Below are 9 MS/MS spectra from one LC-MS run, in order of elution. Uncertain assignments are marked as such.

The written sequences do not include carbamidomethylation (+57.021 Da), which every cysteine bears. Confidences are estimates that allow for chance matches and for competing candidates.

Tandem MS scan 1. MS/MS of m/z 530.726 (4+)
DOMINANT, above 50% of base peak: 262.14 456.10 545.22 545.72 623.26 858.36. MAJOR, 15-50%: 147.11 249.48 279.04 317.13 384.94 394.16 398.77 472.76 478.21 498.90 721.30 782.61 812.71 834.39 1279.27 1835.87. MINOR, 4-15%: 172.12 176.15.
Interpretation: MKQEDNQGVCAHQDSEDK as its M+1 isotope
Confidence: highly likely
Lower-ranked matches: none close
Chemical formula: C82H131N27O35S2 | Order not fixed by the main ion series: M1-Q7, G8-V9, C10-A11, Q13-D14, S15-E16
Assigned peaks: y11++ (623.26) | y9++ (545.22) | y2+ (262.14) | y7+ (858.36) | y4+ (478.21) | y6+ (721.30) | y1+ (147.11) | internal-GVC (317.13)

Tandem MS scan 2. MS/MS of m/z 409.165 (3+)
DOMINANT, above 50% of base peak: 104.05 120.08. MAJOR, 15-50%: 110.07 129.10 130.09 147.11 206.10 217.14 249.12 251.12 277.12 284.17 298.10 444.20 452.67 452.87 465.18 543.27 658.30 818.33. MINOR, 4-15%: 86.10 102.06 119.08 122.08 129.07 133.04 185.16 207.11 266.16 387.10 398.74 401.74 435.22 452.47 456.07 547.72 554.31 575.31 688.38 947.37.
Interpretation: MFECDVCHK
Confidence: almost certain
Lower-ranked matches: none close
Chemical formula: C50H76N14O16S3 | Order not fixed by the main ion series: none
Assigned peaks: Imm-F (120.08) | Imm-M (104.05) | internal-FE-CO (249.12) | y1-H2O+ (129.10) | y6+ (818.33) | y3+ (444.20) | a2+ (251.12) | y7-H2O++ (465.18) | y5+ (658.30) | y1+ (147.11) | y2+ (284.17) | y4+ (543.27) | Imm-H (110.07) | internal-FE (277.12) | y1-NH3+ (130.09) | internal-CH (298.10) | y8++ (547.72) | Imm-C(cam) (133.04) | y2-H2O+ (266.16) | Imm-E (102.06) | y7+ (947.37)

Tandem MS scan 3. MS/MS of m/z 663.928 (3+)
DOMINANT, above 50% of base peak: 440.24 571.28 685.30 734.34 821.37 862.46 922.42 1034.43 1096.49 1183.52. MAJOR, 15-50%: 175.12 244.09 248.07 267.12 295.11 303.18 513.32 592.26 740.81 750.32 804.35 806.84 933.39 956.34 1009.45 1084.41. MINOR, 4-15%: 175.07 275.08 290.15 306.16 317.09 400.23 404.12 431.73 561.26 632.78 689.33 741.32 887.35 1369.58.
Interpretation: [Carbamyl]-SSCNEGESSSTSYMHQR
Confidence: almost certain
Lower-ranked matches: none close
Chemical formula: C75H116N26O34S2 | Order not fixed by the main ion series: S1-C3, N4-E5, G6-E7
Assigned peaks: y6+ (821.37) | y10+ (1183.52) | y12++ (685.30) | y4+ (571.28) | y5+ (734.34) | y3+ (440.24) | y7+ (922.42) | y9+ (1096.49) | y8+ (1009.45) | y10++ (592.26) | y2+ (303.18) | y14++ (806.84) | y13-H2O++ (740.81) | y6-NH3+ (804.35) | y1+ (175.12) | internal-YM-CO (267.12) | internal-SC (248.07) | internal-NE (244.09) | internal-YM (295.11) | internal-CN (275.08) | y12+ (1369.58) | internal-CNE (404.12) | internal-SS (175.07)

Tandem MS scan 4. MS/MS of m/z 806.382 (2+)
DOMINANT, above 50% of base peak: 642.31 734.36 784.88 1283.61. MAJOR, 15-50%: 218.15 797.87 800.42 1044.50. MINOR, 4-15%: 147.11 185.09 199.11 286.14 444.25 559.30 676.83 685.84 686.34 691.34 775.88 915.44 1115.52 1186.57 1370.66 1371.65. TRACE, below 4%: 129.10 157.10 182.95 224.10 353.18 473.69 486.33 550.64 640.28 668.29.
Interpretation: [Carbamyl]-TPSPAAEDAREPEAK
Confidence: almost certain
Lower-ranked matches: none close
Chemical formula: C66H106N20O27 | Order not fixed by the main ion series: E7-D8, A9-E11, P12-E13
Assigned peaks: y14++ (734.36) | y12++ (642.31) | y12+ (1283.61) | precursor-NH3++ (797.87) | y7+ (800.42) | y2+ (218.15) | y9+ (1044.50) | internal-PS (185.09) | y4+ (444.25) | y10+ (1115.52) | y13++ (685.84) | y13+ (1370.66) | y11+ (1186.57) | y1+ (147.11) | y13-H2O++ (676.83) | b2-H2O+ (224.10) | internal-PSPA (353.18) | y1-H2O+ (129.10) | internal-PS-CO (157.10)

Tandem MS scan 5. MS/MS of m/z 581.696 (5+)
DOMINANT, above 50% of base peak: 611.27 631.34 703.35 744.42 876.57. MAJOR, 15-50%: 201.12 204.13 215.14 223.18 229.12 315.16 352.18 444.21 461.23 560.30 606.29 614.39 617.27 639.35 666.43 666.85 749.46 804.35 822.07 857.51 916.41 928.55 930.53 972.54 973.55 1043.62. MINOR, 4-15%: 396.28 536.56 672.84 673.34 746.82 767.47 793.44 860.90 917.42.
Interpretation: VVEIN[Deamidated]HEDLGHDHVSHLDILAVQEGK
Confidence: highly likely
Lower-ranked matches: none close
Chemical formula: C126H198N36O43 | Order not fixed by the main ion series: V1-I4, N5-L17, Q23-E24, G25-K26
Assigned peaks: y6+ (631.34) | y7+ (744.42) | y9+ (972.54) | y5+ (560.30) | y8+ (857.51) | y22+++ (822.07) | y4+ (461.23) | y2+ (204.13) | y3-H2O+ (315.16) | y4-NH3+ (444.21)

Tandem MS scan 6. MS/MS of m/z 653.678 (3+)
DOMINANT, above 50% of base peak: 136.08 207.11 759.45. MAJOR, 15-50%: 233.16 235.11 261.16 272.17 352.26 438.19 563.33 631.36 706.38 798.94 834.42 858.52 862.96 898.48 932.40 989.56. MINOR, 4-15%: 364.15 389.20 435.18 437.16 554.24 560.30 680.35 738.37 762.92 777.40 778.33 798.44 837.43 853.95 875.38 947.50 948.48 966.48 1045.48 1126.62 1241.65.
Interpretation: YAEALGLDHMVPVPYRK
Confidence: almost certain
Lower-ranked matches: none close
Chemical formula: C90H139N23O24S | Order not fixed by the main ion series: G6-L7, P12-V13, P14-K17
Assigned peaks: y6+ (759.45) | Imm-Y (136.08) | a2+ (207.11) | y4+ (563.33) | b2+ (235.11) | y7+ (858.52) | y15++ (862.96) | y8+ (989.56) | y12++ (706.38) | y16++ (898.48) | y14++ isotope (798.94) | y13++ (762.92) | y14++ (798.44) | b3+ (364.15) | y9+ (1126.62) | y15-H2O++ (853.95) | y10+ (1241.65) | b4+ (435.18) | b14-H2O++ (738.37)

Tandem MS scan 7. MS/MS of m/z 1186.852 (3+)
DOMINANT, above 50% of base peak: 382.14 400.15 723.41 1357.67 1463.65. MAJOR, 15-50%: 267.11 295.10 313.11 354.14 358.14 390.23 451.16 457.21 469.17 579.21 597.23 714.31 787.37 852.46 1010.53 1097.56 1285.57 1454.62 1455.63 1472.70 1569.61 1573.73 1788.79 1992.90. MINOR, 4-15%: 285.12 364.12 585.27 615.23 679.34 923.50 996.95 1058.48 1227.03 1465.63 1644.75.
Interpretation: QGSGSSQPMEVQEGYGFGSGDDPYSSAEPHVSGVK as its M+1 isotope
Confidence: highly likely
Lower-ranked matches: none close
Chemical formula: C150H221N41O58S | Order not fixed by the main ion series: Q1-Q7, P8-Y15, G16-F17, G18-S19, G20-D21, P23-Y24, P29-V31, S32-K35
Assigned peaks: y7+ (723.41) | y13+ (1357.67) | y28++ (1463.65) | b5-NH3+ (400.15) | b4-NH3+ (313.11) | y11+ (1097.56) | y4+ (390.23) | internal-PME (358.14) | y10+ (1010.53) | y8+ (852.46) | y14+ (1472.70) | y20+ (1992.90) | internal-PMEV (457.21) | internal-PMEVQE (714.31) | y18+ (1788.79) | y13++ (679.34) | y9+ (923.50) | y20++ (996.95) | internal-PMEVQ (585.27) | b7-NH3+ (615.23) | y24-NH3++ (1227.03) | y16+ (1644.75)

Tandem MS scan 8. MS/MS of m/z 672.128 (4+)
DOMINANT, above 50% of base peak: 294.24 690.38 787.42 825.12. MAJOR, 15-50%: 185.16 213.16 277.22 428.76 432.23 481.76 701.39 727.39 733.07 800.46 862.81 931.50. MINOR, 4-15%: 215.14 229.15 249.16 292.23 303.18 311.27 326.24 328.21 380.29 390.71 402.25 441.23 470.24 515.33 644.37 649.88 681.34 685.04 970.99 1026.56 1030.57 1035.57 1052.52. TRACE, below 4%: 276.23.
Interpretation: VLLYQPFELRELQAELRQNGLR
Confidence: highly likely
Lower-ranked matches: none close
Chemical formula: C121H197N35O34 | Order not fixed by the main ion series: P6-E15, L16-R22
Assigned peaks: y20+++ (825.12) | y19+++ (787.42) | y17+++ (690.38) | a2+ (185.16) | b2+ (213.16) | y18+++ (733.07) | y7++ (428.76) | y21+++ (862.81) | y17-NH3++ (1026.56) | b3+ (326.24)

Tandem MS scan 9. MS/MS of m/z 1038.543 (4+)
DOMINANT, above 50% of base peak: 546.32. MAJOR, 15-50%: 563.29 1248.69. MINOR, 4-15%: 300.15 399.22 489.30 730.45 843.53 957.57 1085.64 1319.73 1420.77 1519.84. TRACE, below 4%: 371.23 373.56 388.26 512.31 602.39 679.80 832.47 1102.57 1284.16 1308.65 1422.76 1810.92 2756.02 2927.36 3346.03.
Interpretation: AVEVIQLN[Deamidated]GPGVHTFTFPQTEFFAVTAYQNIQITQLK
Confidence: about even
Lower-ranked matches: AVEVIQLNGPGVHTFTFPQ[Deamidated]TEFFAVTAYQNIQITQLK [less likely]; AVEVIQ[Deamidated]LNGPGVHTFTFPQTEFFAVTAYQNIQITQLK [less likely]; AVEVIQLNGPGVHTFTFPQTEFFAVTAYQNIQITQLK as its M+1 isotope [less likely]
Assigned peaks for the leading candidate: y10+ (1248.69) | b4+ (399.22) | y4+ (489.30) | y12+ (1420.77) | y11+ (1319.73) | y8+ (957.57) | b3+ (300.15) | y6+ (730.45) | y9+ (1085.64) | y7+ (843.53) | y13+ (1519.84) | y5+ (602.39) | y3-NH3+ (371.23) | y3+ (388.26) | b5+ (512.31)

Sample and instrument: Sample origin: Homo sapiens. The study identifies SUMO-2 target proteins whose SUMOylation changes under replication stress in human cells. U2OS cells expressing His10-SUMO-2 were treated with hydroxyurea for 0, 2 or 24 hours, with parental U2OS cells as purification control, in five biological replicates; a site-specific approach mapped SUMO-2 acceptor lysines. Sample details: strain: U2OS; treatment: hydroxyurea; time: 24 h; extract: His10-SUMO-2 conjugate purification (denaturing). Protease for the digest: trypsin. Fragmentation type: HCD.